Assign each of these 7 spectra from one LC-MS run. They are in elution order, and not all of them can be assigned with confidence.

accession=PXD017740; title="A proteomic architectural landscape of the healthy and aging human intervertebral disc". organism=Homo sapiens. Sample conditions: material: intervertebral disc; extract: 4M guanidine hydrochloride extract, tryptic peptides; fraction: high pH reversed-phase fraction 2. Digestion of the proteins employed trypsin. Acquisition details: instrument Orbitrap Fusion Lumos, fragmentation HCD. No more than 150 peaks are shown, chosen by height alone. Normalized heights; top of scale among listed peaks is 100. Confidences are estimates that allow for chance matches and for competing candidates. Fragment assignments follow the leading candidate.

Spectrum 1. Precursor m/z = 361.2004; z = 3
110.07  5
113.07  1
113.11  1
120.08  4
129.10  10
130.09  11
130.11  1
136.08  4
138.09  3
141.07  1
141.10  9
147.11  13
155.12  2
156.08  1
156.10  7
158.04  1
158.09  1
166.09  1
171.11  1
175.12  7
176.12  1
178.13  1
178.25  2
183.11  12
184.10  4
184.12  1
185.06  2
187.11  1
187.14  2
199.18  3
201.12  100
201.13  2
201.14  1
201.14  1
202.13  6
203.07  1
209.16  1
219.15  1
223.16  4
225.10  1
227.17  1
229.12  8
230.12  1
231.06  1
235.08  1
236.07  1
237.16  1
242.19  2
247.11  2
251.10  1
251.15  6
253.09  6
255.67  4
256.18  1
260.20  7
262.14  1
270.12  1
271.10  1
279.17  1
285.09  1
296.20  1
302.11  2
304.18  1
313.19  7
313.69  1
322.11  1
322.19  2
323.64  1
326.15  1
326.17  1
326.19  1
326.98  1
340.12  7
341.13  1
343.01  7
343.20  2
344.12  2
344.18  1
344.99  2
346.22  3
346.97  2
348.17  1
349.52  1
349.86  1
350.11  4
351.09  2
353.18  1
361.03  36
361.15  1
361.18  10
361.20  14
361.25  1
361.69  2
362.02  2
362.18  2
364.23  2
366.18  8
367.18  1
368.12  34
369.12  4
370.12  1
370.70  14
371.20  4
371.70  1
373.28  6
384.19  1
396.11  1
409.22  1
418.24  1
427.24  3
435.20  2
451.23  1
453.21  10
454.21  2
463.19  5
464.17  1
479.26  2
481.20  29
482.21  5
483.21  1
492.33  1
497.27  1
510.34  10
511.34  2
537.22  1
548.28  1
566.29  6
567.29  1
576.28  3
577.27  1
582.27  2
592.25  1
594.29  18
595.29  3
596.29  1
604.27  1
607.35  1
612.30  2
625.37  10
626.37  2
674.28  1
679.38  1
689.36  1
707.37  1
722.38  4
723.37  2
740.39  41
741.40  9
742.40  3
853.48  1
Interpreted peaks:
- y1 +K, 147.11
- y2 +L, 260.20
- y3 +I, 373.28
- y3(2+), 187.14
- y4 +H, 510.34
- y4(2+), 255.67
- y5 +N(deam), 625.37
- y5(2+), 313.19
- y6 +N(deam), 740.39
- y6(2+), 370.70
- y7 +L, 853.48
- y7(2+), 427.24
- b2 +DL, 229.12
- y1-H2O, 129.10
- y1-NH3, 130.09
- y2-H2O, 242.19
- y4-H2O, 492.33
- y6-NH3, 723.37
- a2, 201.12
- internal-LL-CO, 199.18
- internal-N(deam)N(deam)-CO, 203.07
- internal-HI-CO, 223.16
- internal-N(deam)H-CO, 225.10
- internal-LL, 227.17
- internal-N(deam)N(deam), 231.06
- internal-HI, 251.15
- internal-N(deam)H, 253.09
- internal-HIL, 364.23
- internal-N(deam)HI, 366.18
- internal-N(deam)N(deam)H, 368.12
- internal-N(deam)HIL, 479.26
- internal-LN(deam)N(deam)H, 481.20
- immonium H, 110.07
- y1-H2O iso1, 130.11
- b2 iso1, 230.12
- y4(2+) iso1, 256.18
- y5(2+) iso1, 313.69
- internal-N(deam)HI iso1, 367.18
- internal-N(deam)N(deam)H iso1, 369.12
- internal-N(deam)N(deam)H iso2, 370.12
- y6(2+) iso1, 371.20
- y6(2+) iso2, 371.70
- internal-LN(deam)N(deam)H iso1, 482.21
- internal-LN(deam)N(deam)H iso2, 483.21
- y4 iso1, 511.34
- y5 iso1, 626.37
- y6 iso1, 741.40
- y6 iso2, 742.40
Leading candidate: DLLN(deam)N(deam)HILK
Assignment confidence: very high, 99%
Modified residues: deamidation on N4 and deamidation on N5
Precursor error: -2.0 ppm
Taxon: Homo sapiens

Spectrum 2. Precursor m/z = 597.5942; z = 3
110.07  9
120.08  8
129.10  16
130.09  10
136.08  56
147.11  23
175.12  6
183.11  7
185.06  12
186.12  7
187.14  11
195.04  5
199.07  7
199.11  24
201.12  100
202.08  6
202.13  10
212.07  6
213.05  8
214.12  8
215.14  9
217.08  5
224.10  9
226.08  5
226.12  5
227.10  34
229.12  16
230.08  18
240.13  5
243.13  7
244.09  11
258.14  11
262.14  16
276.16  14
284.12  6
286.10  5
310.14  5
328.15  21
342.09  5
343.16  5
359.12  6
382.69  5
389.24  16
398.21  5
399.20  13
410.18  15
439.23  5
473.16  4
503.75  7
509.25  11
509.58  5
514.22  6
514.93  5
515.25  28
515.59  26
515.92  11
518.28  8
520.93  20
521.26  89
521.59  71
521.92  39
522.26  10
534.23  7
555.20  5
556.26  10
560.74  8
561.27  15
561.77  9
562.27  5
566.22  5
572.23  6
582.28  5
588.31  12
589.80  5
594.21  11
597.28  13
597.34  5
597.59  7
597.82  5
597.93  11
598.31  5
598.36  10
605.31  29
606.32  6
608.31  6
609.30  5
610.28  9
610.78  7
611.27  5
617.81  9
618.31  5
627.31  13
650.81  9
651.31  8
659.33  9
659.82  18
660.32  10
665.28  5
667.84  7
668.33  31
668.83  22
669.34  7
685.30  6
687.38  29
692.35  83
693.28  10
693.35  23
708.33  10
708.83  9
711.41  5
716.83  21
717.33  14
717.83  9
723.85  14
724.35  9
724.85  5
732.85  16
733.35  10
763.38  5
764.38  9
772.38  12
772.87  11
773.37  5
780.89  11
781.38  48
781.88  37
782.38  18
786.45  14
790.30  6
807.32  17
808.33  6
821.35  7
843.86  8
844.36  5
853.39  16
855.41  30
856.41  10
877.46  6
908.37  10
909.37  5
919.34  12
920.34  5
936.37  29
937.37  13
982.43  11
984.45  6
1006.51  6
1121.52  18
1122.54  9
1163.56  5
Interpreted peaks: -
Leading candidate: unknown

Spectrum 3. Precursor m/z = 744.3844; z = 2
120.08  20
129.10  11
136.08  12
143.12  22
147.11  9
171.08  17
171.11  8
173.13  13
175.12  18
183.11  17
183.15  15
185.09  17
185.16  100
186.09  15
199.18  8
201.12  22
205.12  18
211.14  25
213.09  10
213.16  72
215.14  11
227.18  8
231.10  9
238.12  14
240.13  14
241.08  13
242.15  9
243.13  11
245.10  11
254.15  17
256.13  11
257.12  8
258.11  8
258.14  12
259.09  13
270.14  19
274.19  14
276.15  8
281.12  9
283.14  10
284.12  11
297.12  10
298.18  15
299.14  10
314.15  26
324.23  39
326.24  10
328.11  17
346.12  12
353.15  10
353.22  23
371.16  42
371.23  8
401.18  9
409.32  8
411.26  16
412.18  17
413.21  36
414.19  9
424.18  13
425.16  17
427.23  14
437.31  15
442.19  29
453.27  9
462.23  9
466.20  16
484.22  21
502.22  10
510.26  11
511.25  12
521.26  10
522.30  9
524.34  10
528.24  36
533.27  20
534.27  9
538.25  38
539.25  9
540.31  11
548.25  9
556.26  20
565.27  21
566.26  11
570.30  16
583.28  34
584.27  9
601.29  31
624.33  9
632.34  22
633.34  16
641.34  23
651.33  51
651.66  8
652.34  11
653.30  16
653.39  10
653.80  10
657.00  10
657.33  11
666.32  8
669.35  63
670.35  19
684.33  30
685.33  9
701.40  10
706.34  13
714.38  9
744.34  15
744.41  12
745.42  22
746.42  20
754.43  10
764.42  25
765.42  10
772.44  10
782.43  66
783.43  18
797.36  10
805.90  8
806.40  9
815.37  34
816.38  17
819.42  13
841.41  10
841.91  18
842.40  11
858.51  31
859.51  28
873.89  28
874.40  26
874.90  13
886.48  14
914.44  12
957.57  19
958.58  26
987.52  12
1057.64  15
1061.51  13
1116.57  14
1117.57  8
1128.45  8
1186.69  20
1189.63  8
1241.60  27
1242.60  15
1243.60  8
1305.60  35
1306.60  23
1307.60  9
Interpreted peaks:
- y2 +VS, 205.12
- y5 +QST, 521.26
- y7 +GQ, 706.34
- y8 +I, 819.42
- b2 +EE, 259.09
- b3 +S, 346.12
- b5 +PL, 556.26
- b6 +L, 669.35
- b7 +I, 782.43
- b2-H2O, 241.08
- b3-H2O, 328.11
- b4-H2O, 425.16
- b5-H2O, 538.25
- b6-H2O, 651.33
- b7-H2O, 764.42
- a2, 231.10
- a7, 754.43
- b5-H2O iso1, 539.25
- b6-H2O iso1, 652.34
- b6 iso1, 670.35
- b7-H2O iso1, 765.42
- b7 iso1, 783.43
Leading candidate: EESPLLIGQQSTVS
Assignment confidence: very high, 99%
Modified residues: none
Precursor error: +1.8 ppm
Taxon: Homo sapiens

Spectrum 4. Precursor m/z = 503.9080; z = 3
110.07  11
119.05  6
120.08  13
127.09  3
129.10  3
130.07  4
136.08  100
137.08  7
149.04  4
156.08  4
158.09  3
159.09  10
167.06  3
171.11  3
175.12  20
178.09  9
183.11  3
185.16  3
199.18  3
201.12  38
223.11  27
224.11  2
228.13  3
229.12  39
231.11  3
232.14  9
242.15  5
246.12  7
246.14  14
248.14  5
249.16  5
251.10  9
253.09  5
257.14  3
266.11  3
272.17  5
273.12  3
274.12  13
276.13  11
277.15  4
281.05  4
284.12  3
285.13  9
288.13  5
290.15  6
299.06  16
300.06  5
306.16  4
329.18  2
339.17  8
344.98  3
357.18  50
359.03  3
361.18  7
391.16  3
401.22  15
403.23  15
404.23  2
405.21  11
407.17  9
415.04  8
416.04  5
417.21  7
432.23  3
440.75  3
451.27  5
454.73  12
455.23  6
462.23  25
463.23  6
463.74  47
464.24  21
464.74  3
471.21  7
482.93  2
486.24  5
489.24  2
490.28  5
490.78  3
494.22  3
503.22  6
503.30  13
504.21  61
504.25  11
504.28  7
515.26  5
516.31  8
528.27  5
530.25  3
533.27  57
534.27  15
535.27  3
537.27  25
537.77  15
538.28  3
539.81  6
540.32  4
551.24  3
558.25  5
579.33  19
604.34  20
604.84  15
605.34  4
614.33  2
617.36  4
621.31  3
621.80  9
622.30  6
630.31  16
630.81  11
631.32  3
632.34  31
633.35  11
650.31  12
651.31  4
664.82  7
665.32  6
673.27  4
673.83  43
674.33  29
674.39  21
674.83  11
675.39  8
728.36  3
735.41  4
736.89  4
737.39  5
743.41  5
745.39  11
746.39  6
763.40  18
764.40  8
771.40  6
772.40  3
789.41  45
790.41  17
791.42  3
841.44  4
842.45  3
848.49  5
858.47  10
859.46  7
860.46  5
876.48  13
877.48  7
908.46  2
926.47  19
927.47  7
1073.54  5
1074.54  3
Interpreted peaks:
- y1 +R, 175.12
- y2 +D, 290.15
- y3 +L, 403.23
- y4 +L, 516.31
- y5 +T, 617.36
- y6 +G, 674.39
- y7 +N(deam), 789.41
- y8 +H, 926.47
- y8(2+), 463.74
- y9 +F, 1073.54
- y9(2+), 537.27
- y10(2+) +W, 630.31
- y11(2+) +S, 673.83
- b2 +YS, 251.10
- y1-NH3, 158.09
- y2-NH3, 273.12
- y6-NH3(2+), 329.18
- y7-H2O, 771.40
- y8-H2O, 908.46
- y8-H2O(2+), 454.73
- y9-H2O(2+), 528.27
- y10-H2O(2+), 621.31
- y10-NH3(2+), 621.80
- y11-H2O(2+), 664.82
- a2, 223.11
- internal-LD-CO, 201.12
- internal-LD, 229.12
- internal-SW-CO, 246.12
- internal-HN(deam), 253.09
- internal-FH-CO, 257.14
- internal-SW, 274.12
- internal-FH, 285.13
- internal-WFH, 471.21
- internal-SWFH, 558.25
- immonium H, 110.07
- immonium F, 120.08
- immonium Y, 136.08
- immonium W, 159.09
- immonium Y iso1, 137.08
- a2 iso1, 224.11
- y3 iso1, 404.23
- y8-H2O(2+) iso1, 455.23
- y8(2+) iso1, 464.24
- y8(2+) iso2, 464.74
- y9(2+) iso1, 537.77
- y9(2+) iso2, 538.28
- y10-NH3(2+) iso1, 622.30
- y10(2+) iso1, 630.81
- y10(2+) iso2, 631.32
- y11-H2O(2+) iso1, 665.32
- y11(2+) iso1, 674.33
- y11(2+) iso2, 674.83
- y6 iso1, 675.39
- y7-H2O iso1, 772.40
- y7 iso1, 790.41
- y7 iso2, 791.42
- y8 iso1, 927.47
- y9 iso1, 1074.54
Leading candidate: YSWFHN(deam)GTLLDR
Assignment confidence: very high, 99%
Modified residues: deamidation on N6
Precursor error: -1.8 ppm
Taxon: Homo sapiens

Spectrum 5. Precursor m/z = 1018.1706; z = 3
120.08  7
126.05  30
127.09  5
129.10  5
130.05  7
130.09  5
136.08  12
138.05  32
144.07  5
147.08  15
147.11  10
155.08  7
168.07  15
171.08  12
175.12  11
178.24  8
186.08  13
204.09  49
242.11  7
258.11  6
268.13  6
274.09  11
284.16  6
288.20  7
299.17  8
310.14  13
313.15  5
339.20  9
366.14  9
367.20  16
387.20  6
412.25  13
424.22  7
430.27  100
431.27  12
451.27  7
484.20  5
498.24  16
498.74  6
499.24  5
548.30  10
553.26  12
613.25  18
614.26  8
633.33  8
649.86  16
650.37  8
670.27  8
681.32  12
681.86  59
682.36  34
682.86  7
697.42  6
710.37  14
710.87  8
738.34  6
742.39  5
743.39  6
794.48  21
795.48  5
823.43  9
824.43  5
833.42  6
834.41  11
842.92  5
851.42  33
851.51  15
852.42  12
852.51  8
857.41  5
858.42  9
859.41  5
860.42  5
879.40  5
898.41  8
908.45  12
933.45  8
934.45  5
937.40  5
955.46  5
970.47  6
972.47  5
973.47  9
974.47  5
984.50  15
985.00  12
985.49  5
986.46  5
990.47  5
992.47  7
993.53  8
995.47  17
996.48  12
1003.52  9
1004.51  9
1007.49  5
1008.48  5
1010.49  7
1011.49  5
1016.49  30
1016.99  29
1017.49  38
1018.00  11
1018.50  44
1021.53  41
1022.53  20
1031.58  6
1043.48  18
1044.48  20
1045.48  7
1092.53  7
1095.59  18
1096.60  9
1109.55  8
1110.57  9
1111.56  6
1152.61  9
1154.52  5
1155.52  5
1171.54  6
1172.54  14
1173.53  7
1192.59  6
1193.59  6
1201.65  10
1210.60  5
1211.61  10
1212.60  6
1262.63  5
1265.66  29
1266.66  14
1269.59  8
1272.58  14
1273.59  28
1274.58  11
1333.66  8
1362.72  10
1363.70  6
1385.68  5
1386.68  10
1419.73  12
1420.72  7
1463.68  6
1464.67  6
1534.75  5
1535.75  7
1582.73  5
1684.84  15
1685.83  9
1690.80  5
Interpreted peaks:
- y1 +K, 147.11
- y4 +P(ox)GL, 430.27
- y7 +PGL, 697.42
- y8 +P, 794.48
- y11 +PM(ox)G, 1095.59
- y11(2+), 548.30
- y12 +G, 1152.61
- y13 +P(ox), 1265.66
- y13(2+), 633.33
- y14(2+) +P, 681.86
- y15 +G, 1419.73
- y15(2+), 710.37
- y16 +D, 1534.75
- y22(2+), 1016.49
- b3 +GIP(ox), 284.16
- b9, 851.42
- b10 +G, 908.45
- b11 +L, 1021.53
- b14 +P(ox)GA, 1262.63
- b15 +A, 1333.66
- b19, 1690.80
- y1-H2O, 129.10
- y1-NH3, 130.09
- y4-H2O, 412.25
- y11-CH4SO, 1031.58
- y13-CH4SO, 1201.65
- y14-CH4SO(2+), 649.86
- y22-CH4SO(2+), 984.50
- y22-H2O(2+), 1007.49
- y24-H2O(2+), 1092.53
- b9-H2O, 833.42
- b11-H2O, 1003.52
- b11-NH3, 1004.51
- a9, 823.43
- internal-P(ox)GA, 242.11
- internal-P(ox)GP, 268.13
- internal-QGL, 299.17
- internal-P(ox)GAA, 313.15
- internal-P(ox)GPV, 367.20
- internal-P(ox)GPVG, 424.22
- internal-P(ox)GPVGE, 553.26
- y4 iso1, 431.27
- y14-CH4SO(2+) iso1, 650.37
- y14(2+) iso1, 682.36
- y14(2+) iso2, 682.86
- y15(2+) iso1, 710.87
- y8 iso1, 795.48
- a9 iso1, 824.43
- b9 iso1, 852.42
- y22-CH4SO(2+) iso1, 985.00
- y22-CH4SO(2+) iso2, 985.49
- y22(2+) iso1, 1016.99
- y22(2+) iso2, 1017.49
- y22(2+) iso3, 1018.00
- b11 iso1, 1022.53
- y11 iso1, 1096.60
- y13 iso1, 1266.66
- y16 iso1, 1535.75
Leading candidate: GIP(ox)GPVGEQGLP(ox)GAAGQDGPP(ox)GPM(ox)GPPGLP(ox)GLK
Assignment confidence: low, 50%
Lower-ranked matches: GIP(ox)GPVGEQGLP(ox)GAAGQDGPP(ox)GP(ox)MGPPGLP(ox)GLK, very low, 15%
These differ only in where the modification sits.

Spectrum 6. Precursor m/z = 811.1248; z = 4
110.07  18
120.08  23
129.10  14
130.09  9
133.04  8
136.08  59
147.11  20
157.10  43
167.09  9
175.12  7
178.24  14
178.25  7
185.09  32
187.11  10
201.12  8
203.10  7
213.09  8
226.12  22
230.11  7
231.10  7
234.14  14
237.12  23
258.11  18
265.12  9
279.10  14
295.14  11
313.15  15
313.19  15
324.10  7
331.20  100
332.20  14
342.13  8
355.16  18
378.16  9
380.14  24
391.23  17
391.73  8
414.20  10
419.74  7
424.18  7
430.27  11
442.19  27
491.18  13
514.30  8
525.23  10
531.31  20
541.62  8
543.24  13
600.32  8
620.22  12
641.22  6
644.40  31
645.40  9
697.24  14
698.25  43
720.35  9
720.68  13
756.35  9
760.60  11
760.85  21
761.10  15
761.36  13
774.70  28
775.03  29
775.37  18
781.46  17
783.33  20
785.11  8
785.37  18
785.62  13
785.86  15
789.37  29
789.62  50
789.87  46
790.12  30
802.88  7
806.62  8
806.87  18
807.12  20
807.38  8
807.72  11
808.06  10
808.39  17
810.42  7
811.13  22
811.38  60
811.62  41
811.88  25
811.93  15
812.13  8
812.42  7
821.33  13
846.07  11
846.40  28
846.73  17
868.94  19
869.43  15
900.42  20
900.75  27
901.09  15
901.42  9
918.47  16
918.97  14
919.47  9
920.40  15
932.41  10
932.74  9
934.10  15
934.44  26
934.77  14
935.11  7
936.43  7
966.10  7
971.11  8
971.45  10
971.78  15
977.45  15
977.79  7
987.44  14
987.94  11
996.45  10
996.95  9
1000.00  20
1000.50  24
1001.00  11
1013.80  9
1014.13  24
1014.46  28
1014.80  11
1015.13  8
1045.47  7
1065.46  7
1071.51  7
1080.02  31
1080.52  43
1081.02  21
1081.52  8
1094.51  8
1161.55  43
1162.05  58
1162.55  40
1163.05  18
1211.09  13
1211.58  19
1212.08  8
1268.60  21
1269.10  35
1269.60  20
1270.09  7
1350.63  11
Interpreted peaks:
- y1 +K, 147.11
- y2 +S, 234.14
- y3 +P, 331.20
- y4 +V, 430.27
- y5 +T, 531.31
- y6 +L, 644.40
- y7 +H, 781.46
- y7(2+), 391.23
- y9(2+) +VF, 514.30
- y11(2+) +GD, 600.32
- y15(2+), 868.94
- y16(2+) +V, 918.47
- y17(2+) +Y, 1000.00
- y18(2+) +C(cam), 1080.02
- y18(3+), 720.35
- y19(2+) +Y, 1161.55
- y19(3+), 774.70
- y20(2+) +V, 1211.09
- y21(2+) +D, 1268.60
- y21(3+), 846.07
- y22(3+) +Y, 900.42
- y23(3+) +T, 934.10
- y26(4+) +PQE, 789.37
- b2 +SP, 185.09
- b3 +Q, 313.15
- b4 +E, 442.19
- b5 +T, 543.24
- b7 +YD, 821.33
- b8 +V, 920.40
- y1-H2O, 129.10
- y1-NH3, 130.09
- y3-H2O, 313.19
- y18-NH3(2+), 1071.51
- b3-H2O, 295.14
- b4-H2O, 424.18
- b5-H2O, 525.23
- b9-H2O, 1065.46
- a2, 157.10
- a4, 414.20
- precursor-H2O(4+), 806.62
- precursor-NH3(4+), 806.87
- internal-TV, 201.12
- internal-ET-CO, 203.10
- internal-ET-H2O, 213.09
- internal-PQ, 226.12
- internal-QE-CO, 230.11
- internal-ET, 231.10
- internal-TY-CO, 237.12
- internal-QE, 258.11
- internal-TY, 265.12
- internal-YD, 279.10
- internal-YC(cam), 324.10
- internal-PQE, 355.16
- internal-YDV, 378.16
- internal-TYD, 380.14
- immonium H, 110.07
- immonium F, 120.08
- immonium C(cam), 133.04
- immonium Y, 136.08
- y3 iso1, 332.20
- y7(2+) iso1, 391.73
- y6 iso1, 645.40
- y18(3+) iso1, 720.68
- y19(3+) iso1, 775.03
- y19(3+) iso2, 775.37
- y26(4+) iso1, 789.62
- y26(4+) iso2, 789.87
- y26(4+) iso3, 790.12
- precursor-NH3(4+) iso1, 807.12
- precursor-NH3(4+) iso2, 807.38
- y21(3+) iso1, 846.40
- y21(3+) iso2, 846.73
- y15(2+) iso1, 869.43
- y22(3+) iso1, 900.75
- y22(3+) iso2, 901.09
- y22(3+) iso3, 901.42
- y16(2+) iso1, 918.97
- y16(2+) iso2, 919.47
- y23(3+) iso1, 934.44
- y23(3+) iso2, 934.77
- y23(3+) iso3, 935.11
- y17(2+) iso1, 1000.50
- y17(2+) iso2, 1001.00
- y18(2+) iso1, 1080.52
- y18(2+) iso2, 1081.02
- y18(2+) iso3, 1081.52
- y19(2+) iso1, 1162.05
- y19(2+) iso2, 1162.55
- y19(2+) iso3, 1163.05
- y20(2+) iso1, 1211.58
- y20(2+) iso2, 1212.08
- y21(2+) iso1, 1269.10
- y21(2+) iso2, 1269.60
- y21(2+) iso3, 1270.09
Leading candidate: SPQETYDVYC(cam)YVDH(cam)LDGDVFHLTVPSK
Assignment confidence: low, 60%
Lower-ranked matches: SPQETYDVYC(cam)YVDHLD(cam)GDVFHLTVPSK, very low, 5%; SPQETYDVYC(cam)YVD(cam)HLDGDVFHLTVPSK, very low, 5%
These differ only in where the modification sits.

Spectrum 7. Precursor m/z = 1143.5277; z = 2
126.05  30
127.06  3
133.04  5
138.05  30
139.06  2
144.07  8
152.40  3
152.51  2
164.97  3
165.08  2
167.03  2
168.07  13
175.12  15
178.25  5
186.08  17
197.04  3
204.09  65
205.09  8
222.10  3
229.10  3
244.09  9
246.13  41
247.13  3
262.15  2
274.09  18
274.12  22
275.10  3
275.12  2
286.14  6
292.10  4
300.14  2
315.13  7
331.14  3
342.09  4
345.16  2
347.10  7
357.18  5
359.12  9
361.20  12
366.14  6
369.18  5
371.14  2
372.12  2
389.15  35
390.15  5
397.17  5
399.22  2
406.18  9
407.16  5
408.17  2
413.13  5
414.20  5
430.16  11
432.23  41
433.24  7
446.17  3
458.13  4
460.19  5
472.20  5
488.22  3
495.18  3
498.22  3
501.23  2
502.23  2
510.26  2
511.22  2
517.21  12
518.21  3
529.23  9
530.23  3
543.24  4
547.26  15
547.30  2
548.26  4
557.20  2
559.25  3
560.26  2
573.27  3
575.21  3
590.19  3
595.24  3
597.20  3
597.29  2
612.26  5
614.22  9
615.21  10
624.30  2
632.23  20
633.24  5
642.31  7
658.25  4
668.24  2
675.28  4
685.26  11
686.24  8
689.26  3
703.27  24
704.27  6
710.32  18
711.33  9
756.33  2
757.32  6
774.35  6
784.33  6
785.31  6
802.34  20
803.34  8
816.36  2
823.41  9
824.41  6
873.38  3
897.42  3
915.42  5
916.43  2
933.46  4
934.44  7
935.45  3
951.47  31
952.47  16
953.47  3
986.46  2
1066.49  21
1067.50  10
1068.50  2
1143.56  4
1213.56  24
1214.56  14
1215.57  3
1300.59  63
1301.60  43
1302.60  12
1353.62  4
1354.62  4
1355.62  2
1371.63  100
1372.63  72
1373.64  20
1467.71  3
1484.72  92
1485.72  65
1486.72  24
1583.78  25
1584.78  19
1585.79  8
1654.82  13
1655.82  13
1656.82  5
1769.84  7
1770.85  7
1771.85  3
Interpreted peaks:
- y1 +R, 175.12
- y2 +W, 361.20
- y3 +A, 432.23
- y4 +D, 547.26
- y5 +Y, 710.32
- y6 +L, 823.41
- y7 +Q, 951.47
- y8 +D, 1066.49
- y9 +F, 1213.56
- y10 +S, 1300.59
- y11 +A, 1371.63
- y12 +I, 1484.72
- y13 +V, 1583.78
- y14 +A, 1654.82
- y15 +D, 1769.84
- b2 +C(cam)L, 274.12
- b3 +D, 389.15
- b4 +Q, 517.21
- b5 +D, 632.23
- b6 +A, 703.27
- b7 +V, 802.34
- b8 +I, 915.42
- b9 +A, 986.46
- y7-H2O, 933.46
- y7-NH3, 934.44
- y11-H2O, 1353.62
- b3-H2O, 371.14
- b5-H2O, 614.22
- b5-NH3, 615.21
- b6-H2O, 685.26
- b6-NH3, 686.24
- b7-H2O, 784.33
- b7-NH3, 785.31
- b8-H2O, 897.42
- a1, 133.04
- a2, 246.13
- a6, 675.28
- a7, 774.35
- internal-DQ, 244.09
- internal-DAV, 286.14
- internal-QDA, 315.13
- internal-LDQ, 357.18
- internal-DQD, 359.12
- internal-DAVI, 399.22
- internal-QDAV, 414.20
- internal-DQDA, 430.16
- internal-LDQD, 472.20
- a2 iso1, 247.13
- b2 iso1, 275.12
- b3 iso1, 390.15
- y3 iso1, 433.24
- b4 iso1, 518.21
- y4 iso1, 548.26
- b5 iso1, 633.24
- b6 iso1, 704.27
- y5 iso1, 711.33
- b7 iso1, 803.34
- y6 iso1, 824.41
- b8 iso1, 916.43
- y7-NH3 iso1, 935.45
- y7 iso1, 952.47
- y7 iso2, 953.47
- y8 iso1, 1067.50
- y8 iso2, 1068.50
- y9 iso1, 1214.56
- y9 iso2, 1215.57
- y10 iso1, 1301.60
- y10 iso2, 1302.60
- y11-H2O iso1, 1354.62
- y11-H2O iso2, 1355.62
- y11 iso1, 1372.63
- y11 iso2, 1373.64
- y12 iso1, 1485.72
- y12 iso2, 1486.72
- y13 iso1, 1584.78
- y13 iso2, 1585.79
- y14 iso1, 1655.82
- y14 iso2, 1656.82
- y15 iso1, 1770.85
- y15 iso2, 1771.85
Leading candidate: C(cam)LDQDAVIASFDQLYDAWR
Assignment confidence: very high, 99%
Modified residues: carbamidomethylation on C1
Precursor error: -0.6 ppm
Taxon: Homo sapiens